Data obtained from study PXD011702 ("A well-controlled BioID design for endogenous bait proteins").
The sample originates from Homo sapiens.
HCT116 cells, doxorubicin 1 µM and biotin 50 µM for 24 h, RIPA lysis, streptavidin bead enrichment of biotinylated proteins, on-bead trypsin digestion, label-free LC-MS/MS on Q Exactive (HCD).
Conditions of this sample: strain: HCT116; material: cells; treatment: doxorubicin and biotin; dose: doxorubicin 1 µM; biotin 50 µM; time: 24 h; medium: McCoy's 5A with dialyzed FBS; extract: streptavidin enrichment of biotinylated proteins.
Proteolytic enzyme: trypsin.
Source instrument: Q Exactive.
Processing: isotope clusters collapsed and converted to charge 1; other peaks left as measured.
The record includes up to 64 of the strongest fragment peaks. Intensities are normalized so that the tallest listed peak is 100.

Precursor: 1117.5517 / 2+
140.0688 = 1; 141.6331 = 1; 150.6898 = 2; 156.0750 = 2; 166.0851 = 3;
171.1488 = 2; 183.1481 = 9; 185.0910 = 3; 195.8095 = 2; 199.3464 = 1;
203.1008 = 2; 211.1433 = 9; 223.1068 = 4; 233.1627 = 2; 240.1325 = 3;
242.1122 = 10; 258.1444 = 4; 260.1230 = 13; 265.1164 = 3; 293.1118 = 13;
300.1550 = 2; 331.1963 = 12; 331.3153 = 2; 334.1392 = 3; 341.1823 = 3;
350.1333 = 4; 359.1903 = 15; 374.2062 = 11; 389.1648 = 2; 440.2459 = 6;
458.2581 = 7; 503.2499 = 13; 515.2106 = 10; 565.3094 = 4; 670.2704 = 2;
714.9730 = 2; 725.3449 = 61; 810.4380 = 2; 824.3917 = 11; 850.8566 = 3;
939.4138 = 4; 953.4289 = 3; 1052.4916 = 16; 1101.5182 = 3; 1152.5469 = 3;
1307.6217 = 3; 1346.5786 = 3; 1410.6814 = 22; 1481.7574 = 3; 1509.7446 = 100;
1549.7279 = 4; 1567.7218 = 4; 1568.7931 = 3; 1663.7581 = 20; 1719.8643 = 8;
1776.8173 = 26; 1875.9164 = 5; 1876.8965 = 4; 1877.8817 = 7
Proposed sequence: TTGVVLDSGDGVTHAVPIYEGF
Confidence: good
Error: -0.6 ppm | Matched intensity: 80% | Bond coverage: 10 of 21 | Cleavage: one end was not made by the enzyme
Peak assignments: 166.0851 y1; 223.1068 y2; 515.2106 y4; 725.3449 y6; 1663.7581 y16; 1776.8173 y17; 1875.9164 y18; 203.1008 b2; 260.1230 b3; 359.1903 b4; 458.2581 b5; 1410.6814 b15; 1509.7446 b16; 1719.8643 b18; 334.1392 y3-H2O; 185.0910 b2-H2O; 242.1122 b3-H2O; 341.1823 b4-H2O; 440.2459 b5-H2O; 331.1963 a4; 1481.7574 a16; 183.1481 internal PI-CO; 211.1433 internal PI; 240.1325 internal TGV-H2O; 258.1444 internal TGV; 265.1164 internal YE-CO; 293.1118 internal YE; 350.1333 internal YEG; 374.2062 internal PIY; 503.2499 internal PIYE